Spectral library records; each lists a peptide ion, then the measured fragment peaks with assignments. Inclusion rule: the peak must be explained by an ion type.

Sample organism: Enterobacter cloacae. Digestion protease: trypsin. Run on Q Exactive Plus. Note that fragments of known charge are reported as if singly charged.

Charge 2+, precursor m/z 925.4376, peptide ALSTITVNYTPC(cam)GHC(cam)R
[157.133,89] = a2
[175.119,56] = y1
[185.129,163] = b2
[215.140,24] = int(TI)
[254.150,56] = b3-18
[335.151,50] = y2
[355.199,271] = b4-18
[373.209,74] = b4
[468.283,56] = b5-18
[529.237,23] = y4
[569.330,63] = b6-18
[587.344,27] = b6
[769.293,32] = y6-17
[786.315,728] = y6
[789.870,38] = y13^2
[887.363,314] = y7
[1050.421,368] = y8
[1164.469,863] = y9
[1263.534,423] = y10
[1347.550,41] = y11-17
[1348.567,67] = y11-17 iso1
[1364.584,1000] = y11
[1477.684,54] = y12
[1478.667,37] = y12 iso1
[1665.765,33] = y14
P(correct): 99%